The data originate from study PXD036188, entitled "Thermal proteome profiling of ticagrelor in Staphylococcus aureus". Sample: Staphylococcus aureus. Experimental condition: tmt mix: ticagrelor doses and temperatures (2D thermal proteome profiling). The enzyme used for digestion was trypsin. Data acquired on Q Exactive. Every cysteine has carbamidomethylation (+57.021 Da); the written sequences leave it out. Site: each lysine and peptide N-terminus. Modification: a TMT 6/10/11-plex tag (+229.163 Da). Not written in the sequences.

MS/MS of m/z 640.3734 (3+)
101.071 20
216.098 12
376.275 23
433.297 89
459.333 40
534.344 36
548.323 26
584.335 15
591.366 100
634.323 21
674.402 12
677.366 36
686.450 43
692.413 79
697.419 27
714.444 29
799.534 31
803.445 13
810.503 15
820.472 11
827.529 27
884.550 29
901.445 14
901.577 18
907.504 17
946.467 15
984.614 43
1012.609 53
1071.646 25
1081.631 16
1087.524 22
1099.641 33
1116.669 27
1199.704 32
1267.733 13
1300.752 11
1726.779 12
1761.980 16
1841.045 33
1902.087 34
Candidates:
#1 RTNLIGQSQTGTGK, 99%
Monoisotopic mass: 1918.1002 Da; Precursor mass error: -0.9 ppm; Intensity explained: 69%; Precursor neutral mass: 1918.098 Da
Peak annotations:
101.071 20 imm(Q)
216.098 12 int TN
376.275 23 y1
433.297 89 y2
459.333 40 ?
534.344 36 y3
548.323 26 ?
584.335 15 b3-NH3
591.366 100 y4
634.323 21 ?
674.402 12 y5-H2O
677.366 36 ?
686.450 43 a4
692.413 79 y5
697.419 27 b4-NH3
714.444 29 b4
799.534 31 a5
803.445 13 y6-NH3
810.503 15 b5-NH3
820.472 11 y6
827.529 27 b5
884.550 29 b6
901.445 14 ?
901.577 18 ?
907.504 17 y7
946.467 15 ?
984.614 43 a7
1012.609 53 b7
1071.646 25 a8
1081.631 16 b8-H2O
1087.524 22 ?
1099.641 33 b8
1116.669 27 ?
1199.704 32 ?
1267.733 13 ?
1300.752 11 y11-H2O
1726.779 12 ?
1761.980 16 ?
1841.045 33 ?
1902.087 34 ?